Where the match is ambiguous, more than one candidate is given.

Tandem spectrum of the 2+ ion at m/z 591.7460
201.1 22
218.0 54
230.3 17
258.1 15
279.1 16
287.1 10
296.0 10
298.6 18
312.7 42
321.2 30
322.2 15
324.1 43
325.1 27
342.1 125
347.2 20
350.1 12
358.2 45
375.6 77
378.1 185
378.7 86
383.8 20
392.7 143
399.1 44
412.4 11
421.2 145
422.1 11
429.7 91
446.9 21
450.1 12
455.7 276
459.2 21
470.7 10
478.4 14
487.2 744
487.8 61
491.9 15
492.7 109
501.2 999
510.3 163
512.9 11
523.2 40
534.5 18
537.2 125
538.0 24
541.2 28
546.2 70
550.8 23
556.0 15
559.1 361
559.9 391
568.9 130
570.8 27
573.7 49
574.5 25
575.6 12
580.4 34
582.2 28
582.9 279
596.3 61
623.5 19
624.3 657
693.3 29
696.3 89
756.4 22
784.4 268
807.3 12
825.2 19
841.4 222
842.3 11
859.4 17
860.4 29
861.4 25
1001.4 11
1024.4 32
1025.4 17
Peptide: [+229.1629]-QEHC[+57.0215]GC[+57.0215]Y
Assignment confidence: secure
Formula: C45[13C]4H72N13[15N]O16S2; Precursor error: -1.9 ppm; Explained intensity: 61%; Bond coverage: 6 of 6; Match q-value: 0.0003; Observed mass: 1181.477 Da; Termini: one end was not made by the enzyme; Order not shown by the fragments: none
Explained peaks: b6++ (501.2), b2+ (487.2), b3+ (624.3), y4+ (559.1), prec-H2O++ (582.9), b4+ (784.4), b5+ (841.4), b5++ (421.2), b4++ (392.7), y2+ (342.1), y5+ (696.3), a3+ (596.3), b1+ (358.2), y3+ (399.1), y2-H2O+ (324.1), y4-H2O+ (541.2), a4+ (756.4), a2+ (459.2), b5+ isotope (842.3)

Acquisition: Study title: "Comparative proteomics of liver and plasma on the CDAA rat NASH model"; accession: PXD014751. The biological material was derived from Rattus norvegicus. Experimental condition: strain: Han Wistar (RjHan:WI); time: 12 weeks on diet; diet: CDAA and CSAA animals mixed in one TMT plex. The protein sample was treated with trypsin for digestion. The instrument was Orbitrap Fusion Lumos, and the fragmentation method was CID. The fragment scans are low resolution (about ±0.5 m/z).